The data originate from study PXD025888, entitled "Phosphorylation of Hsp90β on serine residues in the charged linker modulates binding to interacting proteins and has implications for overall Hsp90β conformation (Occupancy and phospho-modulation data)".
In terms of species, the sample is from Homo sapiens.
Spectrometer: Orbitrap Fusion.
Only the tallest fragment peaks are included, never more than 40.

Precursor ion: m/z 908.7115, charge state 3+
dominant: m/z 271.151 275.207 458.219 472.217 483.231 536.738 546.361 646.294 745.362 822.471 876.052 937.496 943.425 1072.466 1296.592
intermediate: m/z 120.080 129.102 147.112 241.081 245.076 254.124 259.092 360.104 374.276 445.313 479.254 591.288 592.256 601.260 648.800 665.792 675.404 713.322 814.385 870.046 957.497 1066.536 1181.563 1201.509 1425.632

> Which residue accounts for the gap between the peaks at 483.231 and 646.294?
Gap of 163.063 observed, consistent with residue mass 163.063 for tyrosine (Y).

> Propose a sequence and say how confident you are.
NRPDYVS(ph)EEEEDDEDFETAVKK
Probability: 0.99
Competing matches: none in contention

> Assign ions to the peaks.
imm. F 120.08, y1-H2O 129.10, y1 147.11, int. EE-H2O 241.08, int. ED 245.08, b2-NH3 254.12, int. EE 259.09, b2 271.15, y2 275.21, int. EDD 360.10, y3 374.28, y4 445.31, b8-H3PO4++ 472.22, b4 483.23, b9-H3PO4++ 536.74, y5 546.36, y10++ 591.29, b10-H3PO4++ 601.26, b5 646.29, y11++ 648.80, y6 675.40, y12++ 713.32, b6 745.36, b7-H3PO4 814.39, y7 822.47, prec-H3PO4+++ 876.05, y8 937.50, b8-H3PO4 943.43, y9 1066.54, b9-H3PO4 1072.47, y10 1181.56, b10-H3PO4 1201.51, y11 1296.59, y12 1425.63